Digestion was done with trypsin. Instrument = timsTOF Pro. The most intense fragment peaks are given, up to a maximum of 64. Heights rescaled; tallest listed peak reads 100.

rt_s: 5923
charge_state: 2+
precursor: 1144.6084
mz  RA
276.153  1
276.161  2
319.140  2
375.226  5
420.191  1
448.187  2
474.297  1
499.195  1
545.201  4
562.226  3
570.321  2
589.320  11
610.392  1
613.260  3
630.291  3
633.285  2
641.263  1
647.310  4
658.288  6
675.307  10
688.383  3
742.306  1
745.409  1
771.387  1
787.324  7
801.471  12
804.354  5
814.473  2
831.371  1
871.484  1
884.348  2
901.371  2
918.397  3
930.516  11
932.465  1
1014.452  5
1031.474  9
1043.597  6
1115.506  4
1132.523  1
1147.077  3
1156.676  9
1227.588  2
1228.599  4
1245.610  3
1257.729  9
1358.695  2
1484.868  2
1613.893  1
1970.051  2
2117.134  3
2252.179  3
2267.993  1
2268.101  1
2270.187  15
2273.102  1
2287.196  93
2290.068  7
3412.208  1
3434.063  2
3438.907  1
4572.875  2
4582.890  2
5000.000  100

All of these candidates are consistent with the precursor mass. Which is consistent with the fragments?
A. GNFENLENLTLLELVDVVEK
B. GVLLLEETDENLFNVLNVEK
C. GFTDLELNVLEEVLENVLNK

GNFENLENLTLLELVDVVEK, option A. Matched b and y ions by option: 24 for A, 2 for B and 0 for C.

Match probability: 99%
Peak annotations: y7 = 801.471, y5 = 589.320, y8 = 930.516, b6 = 675.307, y10 = 1156.676, y11 = 1257.729, b9 = 1031.474, b7-NH3 = 787.324, y9 = 1043.597, b6-NH3 = 658.288, b7 = 804.354, y3 = 375.226, b9-NH3 = 1014.452, b5-NH3 = 545.201, b11-NH3 = 1228.599, b10-NH3 = 1115.506, a6 = 647.310, y6 = 688.383, y18 = 2117.134, b11 = 1245.610, b8 = 918.397, b5 = 562.226, b3 = 319.140, b8-NH3 = 901.371, y13 = 1484.868, b12 = 1358.695, y17 = 1970.051, b4 = 448.187, b11-H2O = 1227.588, y4 = 474.297, b10 = 1132.523, y2 = 276.153, y14 = 1613.893, a4 = 420.191